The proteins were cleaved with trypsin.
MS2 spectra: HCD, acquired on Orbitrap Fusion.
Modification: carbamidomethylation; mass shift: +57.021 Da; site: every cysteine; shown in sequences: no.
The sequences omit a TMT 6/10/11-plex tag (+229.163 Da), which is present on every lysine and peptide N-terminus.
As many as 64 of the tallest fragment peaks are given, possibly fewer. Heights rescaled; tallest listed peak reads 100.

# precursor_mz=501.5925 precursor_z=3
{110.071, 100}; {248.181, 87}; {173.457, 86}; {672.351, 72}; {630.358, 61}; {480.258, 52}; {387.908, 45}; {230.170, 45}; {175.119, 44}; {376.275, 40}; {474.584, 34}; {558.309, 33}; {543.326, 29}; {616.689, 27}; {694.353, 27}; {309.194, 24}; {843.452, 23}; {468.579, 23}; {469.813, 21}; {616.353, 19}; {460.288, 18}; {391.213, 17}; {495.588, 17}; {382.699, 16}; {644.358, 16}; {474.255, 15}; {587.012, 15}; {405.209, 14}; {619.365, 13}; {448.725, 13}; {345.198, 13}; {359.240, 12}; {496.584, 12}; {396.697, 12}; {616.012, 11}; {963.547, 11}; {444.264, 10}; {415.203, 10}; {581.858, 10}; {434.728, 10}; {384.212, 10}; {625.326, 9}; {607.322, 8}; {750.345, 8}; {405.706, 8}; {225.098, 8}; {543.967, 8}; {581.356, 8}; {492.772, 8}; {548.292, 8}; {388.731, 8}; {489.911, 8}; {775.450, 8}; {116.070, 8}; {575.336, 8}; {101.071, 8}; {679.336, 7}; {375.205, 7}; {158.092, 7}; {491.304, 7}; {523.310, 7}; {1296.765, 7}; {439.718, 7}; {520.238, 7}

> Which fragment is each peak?
  175.119 y1
  359.240 y3
  460.288 y4
  607.322 y5
  694.353 y6
  345.198 b1
  444.264 b2
  558.309 b3
  672.351 b4
  405.209 b5++
  448.725 b6++
  158.092 y1-NH3
  543.326 y5-CH4SO
  630.358 y6-CH4SO
  396.697 b5-NH3++
  439.718 b6-H2O++
  644.358 a4
  480.258 prec-CH4SO+++
  495.588 prec-H2O+++
  110.071 Imm-H
  230.170 whole tag

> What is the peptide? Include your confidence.
DVNNHSM[+15.9949]TAIR (prob. 0.99)